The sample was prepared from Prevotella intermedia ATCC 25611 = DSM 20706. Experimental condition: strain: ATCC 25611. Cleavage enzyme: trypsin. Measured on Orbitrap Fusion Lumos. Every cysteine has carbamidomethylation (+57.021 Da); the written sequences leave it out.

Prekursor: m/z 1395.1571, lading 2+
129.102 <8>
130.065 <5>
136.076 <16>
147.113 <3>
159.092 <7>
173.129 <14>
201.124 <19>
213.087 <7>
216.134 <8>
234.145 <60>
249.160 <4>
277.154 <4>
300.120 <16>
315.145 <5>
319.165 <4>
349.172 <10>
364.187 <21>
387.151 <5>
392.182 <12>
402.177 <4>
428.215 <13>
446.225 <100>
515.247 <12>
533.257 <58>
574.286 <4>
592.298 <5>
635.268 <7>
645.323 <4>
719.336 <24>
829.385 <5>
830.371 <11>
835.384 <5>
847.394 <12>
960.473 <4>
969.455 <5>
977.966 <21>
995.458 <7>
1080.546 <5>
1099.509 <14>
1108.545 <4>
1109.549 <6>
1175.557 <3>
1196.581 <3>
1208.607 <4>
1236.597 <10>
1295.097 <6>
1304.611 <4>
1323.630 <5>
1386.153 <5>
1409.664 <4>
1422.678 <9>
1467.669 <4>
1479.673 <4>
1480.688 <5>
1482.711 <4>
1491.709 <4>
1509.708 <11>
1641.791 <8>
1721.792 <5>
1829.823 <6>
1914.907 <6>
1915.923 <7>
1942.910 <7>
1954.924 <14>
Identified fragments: 147.113 = y1, 234.145 = y2, 349.172 = y3, 446.225 = y4, 533.257 = y5, 719.336 = y6, 847.394 = y7, 960.473 = y8, 1175.557 = y10, 1641.791 = y13, 1954.924 = y16, 977.966 = y16^2+, 1099.509 = y19^2+, 1295.097 = y22^2+, 201.124 = b2, 364.187 = b3, 592.298 = b5, 835.384 = b8, 1304.611 = b12, 1467.669 = b13, 1829.823 = b16, 1942.910 = b17, 129.102 = y1-18, 216.134 = y2-18, 428.215 = y4-18, 515.247 = y5-18, 829.385 = y7-18, 830.371 = y7-17, 969.455 = y16-17^2+, 574.286 = b5-18, 645.323 = b6-18, 173.129 = a2, 1386.153 = precursor-18^2+, 213.087 = internal-DP, 249.160 = internal-YL-28, 277.154 = internal-YL, 300.120 = internal-SPD, 315.145 = internal-QW, 387.151 = internal-SPDS, 392.182 = internal-YLD, 402.177 = internal-QWS, 136.076 = Y immonium, 159.092 = W immonium
Possible identities:
- TVYLDAGDPTDRYFTNIQWSPDSK (prob. 0.99)
Modified residues: none
Share of listed intensity explained: 83%
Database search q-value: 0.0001
Observed mass: 2788.300 Da
Residues whose order the peaks leave open: T1-V2, L4-D5, A6-D8, P9-D11, T15-N16